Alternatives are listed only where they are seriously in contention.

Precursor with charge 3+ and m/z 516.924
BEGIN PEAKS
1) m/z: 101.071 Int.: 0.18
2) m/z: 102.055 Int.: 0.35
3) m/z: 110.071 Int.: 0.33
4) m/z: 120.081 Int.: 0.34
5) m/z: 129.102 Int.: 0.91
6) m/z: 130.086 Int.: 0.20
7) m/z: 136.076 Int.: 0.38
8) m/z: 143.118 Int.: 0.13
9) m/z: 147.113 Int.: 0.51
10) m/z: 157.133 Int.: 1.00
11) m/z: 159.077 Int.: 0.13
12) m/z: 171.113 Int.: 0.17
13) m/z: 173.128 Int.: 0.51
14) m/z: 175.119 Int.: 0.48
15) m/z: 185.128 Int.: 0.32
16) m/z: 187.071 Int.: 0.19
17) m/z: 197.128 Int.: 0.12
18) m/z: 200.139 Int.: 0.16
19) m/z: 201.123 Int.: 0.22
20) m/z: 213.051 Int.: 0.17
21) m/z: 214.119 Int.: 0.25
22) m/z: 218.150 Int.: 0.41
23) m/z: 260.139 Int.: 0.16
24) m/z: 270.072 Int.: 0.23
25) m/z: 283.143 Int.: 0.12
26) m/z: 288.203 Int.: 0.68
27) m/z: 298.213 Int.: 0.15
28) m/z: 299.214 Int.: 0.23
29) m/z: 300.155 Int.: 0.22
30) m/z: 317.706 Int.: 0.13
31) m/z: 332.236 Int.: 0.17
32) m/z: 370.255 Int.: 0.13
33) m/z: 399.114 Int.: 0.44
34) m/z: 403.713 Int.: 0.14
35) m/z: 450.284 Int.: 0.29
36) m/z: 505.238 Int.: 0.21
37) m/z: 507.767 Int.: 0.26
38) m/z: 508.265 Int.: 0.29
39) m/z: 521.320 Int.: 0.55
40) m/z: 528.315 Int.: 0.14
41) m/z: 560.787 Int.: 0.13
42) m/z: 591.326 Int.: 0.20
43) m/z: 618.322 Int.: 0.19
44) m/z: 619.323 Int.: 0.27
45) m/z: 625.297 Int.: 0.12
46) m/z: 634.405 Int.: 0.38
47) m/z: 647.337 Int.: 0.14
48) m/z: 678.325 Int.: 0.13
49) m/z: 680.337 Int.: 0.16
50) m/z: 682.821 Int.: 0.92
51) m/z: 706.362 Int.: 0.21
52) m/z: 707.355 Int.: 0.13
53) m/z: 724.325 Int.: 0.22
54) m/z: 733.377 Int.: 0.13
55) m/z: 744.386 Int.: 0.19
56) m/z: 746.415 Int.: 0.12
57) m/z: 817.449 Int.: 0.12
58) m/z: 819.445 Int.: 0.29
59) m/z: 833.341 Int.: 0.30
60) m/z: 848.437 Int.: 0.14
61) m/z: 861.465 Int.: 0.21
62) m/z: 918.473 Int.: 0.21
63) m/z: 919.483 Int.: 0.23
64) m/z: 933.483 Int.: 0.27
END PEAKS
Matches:
* AIDEC[Carbamidomethyl]VKDTVEAAK (prob. 99%)
Elemental formula: C64H109N17O25S; Monoisotopic mass: 1547.7501 Da; Intensity explained: 33%; Cleavages seen: 7 of 13; Residues whose order the peaks leave open: A1-I2, C5-V6, D8-A12
Labelled peaks: imm E (102.06); y1-H2O+ (129.10); y1-NH3+ (130.09); y1+ (147.11); a2+ (157.13); b2+ (185.13); y2-H2O+ (200.14); y2-NH3+ (201.12); y2+ (218.15); b3+ (300.16); y10++ (560.79); y12++ (682.82); y7+ (733.38); y8+ (861.47)

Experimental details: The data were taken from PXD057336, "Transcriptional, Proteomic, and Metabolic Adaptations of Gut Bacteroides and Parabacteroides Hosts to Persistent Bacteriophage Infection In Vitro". Pellets and lyophilized supernatants were lysed in SDS/TEAB, reduced with DTT, alkylated with IAA and trypsin-digested on S-Trap columns. 1D nanoLC-MS/MS ran on a 75 cm C18 column with a 140 min gradient on an Orbitrap Exploris 480, top-15 DDA. Peptides were produced with trypsin as the protease. MS instrument: Orbitrap Exploris 480 | fragmentation: HCD.